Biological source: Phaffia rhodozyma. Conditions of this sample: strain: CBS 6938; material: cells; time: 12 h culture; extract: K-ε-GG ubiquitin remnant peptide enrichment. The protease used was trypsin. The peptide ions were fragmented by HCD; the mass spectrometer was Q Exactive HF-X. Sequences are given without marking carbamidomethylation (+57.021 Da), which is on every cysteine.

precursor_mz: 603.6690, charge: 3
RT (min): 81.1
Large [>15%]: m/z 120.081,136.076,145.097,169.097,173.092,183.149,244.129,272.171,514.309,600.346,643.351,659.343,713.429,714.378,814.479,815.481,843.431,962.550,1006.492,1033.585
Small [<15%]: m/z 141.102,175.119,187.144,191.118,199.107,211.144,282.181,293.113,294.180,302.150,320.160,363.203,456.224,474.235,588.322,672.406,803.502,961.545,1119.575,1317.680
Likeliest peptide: APIPLPTLYEAEK(gg)PR
Chance of being right: 99%
Mods: a diglycine remnant of ubiquitin on K13 | Elemental formula: C83H133N21O24 | Calculated monoisotopic mass: 1807.9832 Da | Precursor error: +1.1 ppm | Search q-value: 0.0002 | From protein: 60S ribosomal protein L13 (A0A0F7SPD5) | Residues: 168-182 | Organism: Phaffia rhodozyma | Observed mass: 1807.985 Da | Order not fixed by the main ion series: A1-P2, P4-L5, P6-T7, E10-A11
Annotation:
136.076  immonium Y
141.102  a2
169.097  b2
175.119  y1
272.171  y2
282.181  b3
514.309  y3
643.351  y4
659.343  y10^2+
672.406  b7-H2O
803.502  b8
843.431  y6
1006.492  y7
1119.575  y8
1317.680  y10
Looks chimeric with: TAAFTIPSLQR (2+, m/z 602.84): b2 173.092, b3 244.129, y5 600.346, y6 713.429, y7 814.479, y8 961.545